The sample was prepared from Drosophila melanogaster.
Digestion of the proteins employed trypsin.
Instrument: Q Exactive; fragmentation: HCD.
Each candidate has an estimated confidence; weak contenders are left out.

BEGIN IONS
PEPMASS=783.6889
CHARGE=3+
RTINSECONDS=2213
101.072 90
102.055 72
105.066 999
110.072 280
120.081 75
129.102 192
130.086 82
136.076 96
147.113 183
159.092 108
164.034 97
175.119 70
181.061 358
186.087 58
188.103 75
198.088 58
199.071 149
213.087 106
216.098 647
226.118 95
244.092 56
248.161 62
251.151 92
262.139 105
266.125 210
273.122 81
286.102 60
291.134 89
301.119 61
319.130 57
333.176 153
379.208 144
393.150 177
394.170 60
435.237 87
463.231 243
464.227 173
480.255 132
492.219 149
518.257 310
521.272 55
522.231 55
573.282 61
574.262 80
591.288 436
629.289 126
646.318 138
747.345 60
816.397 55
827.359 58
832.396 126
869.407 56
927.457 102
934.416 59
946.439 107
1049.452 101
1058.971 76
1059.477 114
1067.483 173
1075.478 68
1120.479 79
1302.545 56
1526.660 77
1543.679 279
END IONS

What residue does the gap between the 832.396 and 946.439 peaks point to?
That is a gap of 114.043, so it matches asparagine (N) (residue mass 114.043).

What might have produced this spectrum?
1) SQPDIHQPQNEENWQGQADK | secure

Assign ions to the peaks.
147.113 is y1 | 262.139 is y2 | 333.176 is y3 | 518.257 is y5 | 646.318 is y6 | 832.396 is y7 | 946.439 is y8 | 1075.478 is y9 | 1543.679 is y13 | 1067.483 is y18^2 | 216.098 is b2 | 129.102 is y1-18 | 130.086 is y1-17 | 629.289 is y6-17 | 1526.660 is y13-17 | 827.359 is y14-18^2 | 1058.971 is y18-17^2 | 198.088 is b2-18 | 199.071 is b2-17 | 188.103 is a2 | 379.208 is internal IHQ | 463.231 is internal PDIH | 591.288 is internal PDIHQ | 101.072 is imm(Q) | 102.055 is imm(E) | 110.072 is imm(H) | 159.092 is imm(W) | 1059.477 is y18-17^2+i